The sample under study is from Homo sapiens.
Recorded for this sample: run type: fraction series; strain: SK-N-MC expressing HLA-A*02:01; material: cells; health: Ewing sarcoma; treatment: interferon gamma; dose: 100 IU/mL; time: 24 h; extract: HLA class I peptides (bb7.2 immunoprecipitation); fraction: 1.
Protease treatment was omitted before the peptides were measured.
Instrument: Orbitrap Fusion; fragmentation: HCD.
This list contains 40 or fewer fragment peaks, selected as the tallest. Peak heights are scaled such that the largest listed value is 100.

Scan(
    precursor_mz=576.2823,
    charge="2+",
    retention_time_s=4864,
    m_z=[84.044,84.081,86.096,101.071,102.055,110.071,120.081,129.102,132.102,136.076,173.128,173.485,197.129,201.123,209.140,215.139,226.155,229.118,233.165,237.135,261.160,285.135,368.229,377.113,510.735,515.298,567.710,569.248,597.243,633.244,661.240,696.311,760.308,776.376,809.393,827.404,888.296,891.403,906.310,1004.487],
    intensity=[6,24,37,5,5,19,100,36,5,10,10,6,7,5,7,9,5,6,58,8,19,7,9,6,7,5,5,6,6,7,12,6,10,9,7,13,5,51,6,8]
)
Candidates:
1) FLDNM(ox)FHVL | very strong, 99%
Chemical formula: C54H78N12O14S | Share of listed intensity explained: 67% | Cleavages seen: 6 of 8 | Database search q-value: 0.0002 | Observed mass: 1150.550 Da | Stretches of unproven order: N4-M5, H7-V8
Matched peaks: immonium L/I 86.096, immonium H 110.071, immonium F 120.081, y1+ 132.102, internal LD-CO 201.123, internal HV-CO 209.140, internal LD 229.118, a2+ 233.165, internal HV 237.135, b2+ 261.160, internal FH 285.135, y3+ 368.229, internal DNM(ox) 377.113, b8++ 510.735, y4+ 515.298, y6+ 776.376, y7-CH4SO+ 827.404, y7+ 891.403, y8+ 1004.487